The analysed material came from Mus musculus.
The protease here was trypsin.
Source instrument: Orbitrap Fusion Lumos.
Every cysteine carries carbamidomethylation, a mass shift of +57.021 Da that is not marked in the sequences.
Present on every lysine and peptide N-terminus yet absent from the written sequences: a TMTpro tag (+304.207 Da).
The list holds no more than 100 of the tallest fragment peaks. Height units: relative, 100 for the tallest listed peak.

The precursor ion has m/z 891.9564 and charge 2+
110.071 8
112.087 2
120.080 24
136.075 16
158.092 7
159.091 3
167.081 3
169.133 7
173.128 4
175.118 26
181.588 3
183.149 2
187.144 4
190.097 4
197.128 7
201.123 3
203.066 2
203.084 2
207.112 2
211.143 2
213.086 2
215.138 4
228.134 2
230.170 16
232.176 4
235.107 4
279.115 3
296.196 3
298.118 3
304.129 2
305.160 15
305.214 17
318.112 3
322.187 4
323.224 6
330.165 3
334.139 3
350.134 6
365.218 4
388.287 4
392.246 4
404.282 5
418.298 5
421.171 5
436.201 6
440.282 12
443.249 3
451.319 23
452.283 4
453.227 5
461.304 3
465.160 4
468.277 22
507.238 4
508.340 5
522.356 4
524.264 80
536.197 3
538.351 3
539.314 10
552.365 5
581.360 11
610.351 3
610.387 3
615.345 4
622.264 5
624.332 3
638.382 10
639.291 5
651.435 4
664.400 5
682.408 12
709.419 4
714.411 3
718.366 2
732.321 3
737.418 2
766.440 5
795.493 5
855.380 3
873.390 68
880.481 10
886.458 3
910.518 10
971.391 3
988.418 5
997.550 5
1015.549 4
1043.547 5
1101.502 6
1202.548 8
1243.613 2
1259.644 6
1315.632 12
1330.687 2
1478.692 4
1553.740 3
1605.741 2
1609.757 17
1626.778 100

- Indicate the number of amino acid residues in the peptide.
  A total of 12 residues.

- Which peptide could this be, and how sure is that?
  {"YLTLDSFDAMFR": 0.99}

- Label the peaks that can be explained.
  y(1) +R	175.118
y(2) +F	322.187
y(3) +M	453.227
y(4) +A	524.264
y(5) +D	639.291
y(7) +SF	873.390
y(8) +D	988.418
y(9) +L	1101.502
y(10) +T	1202.548
y(11) +L	1315.632
b(1) +Y	468.277
b(2) +L	581.360
b(3) +T	682.408
b(4) +L	795.493
b(5) +D	910.518
b(6) +S	997.550
b(8) +FD	1259.644
b(9) +A	1330.687
y(1)-NH3	158.092
y(2)-NH3	305.160
y(3)-NH3	436.201
y(4)-NH3	507.238
y(5)-NH3	622.264
y(7)-H2O	855.380
y(8)-NH3	971.391
b(3)-H2O	664.400
a(1)	440.282
int LT-CO	187.144
int LT-H2O	197.128
int DS	203.066
int AM	203.084
int SF-CO	207.112
int LT	215.138
int SF	235.107
int MF	279.115
int DAM	318.112
int TLD	330.165
int FDA	334.139
int DSF	350.134
int SFDA	421.171
int LTLD	443.249
int DSFD	465.160
R-NH3 immonium	112.087
F immonium	120.080
Y immonium	136.075
intact tag	305.214

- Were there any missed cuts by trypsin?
  None present.

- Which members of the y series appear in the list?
  y1, y2, y3, y4, y5, y7, y8, y9, y10 and y11.

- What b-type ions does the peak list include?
  b1, b2, b3, b4, b5, b6, b8 and b9.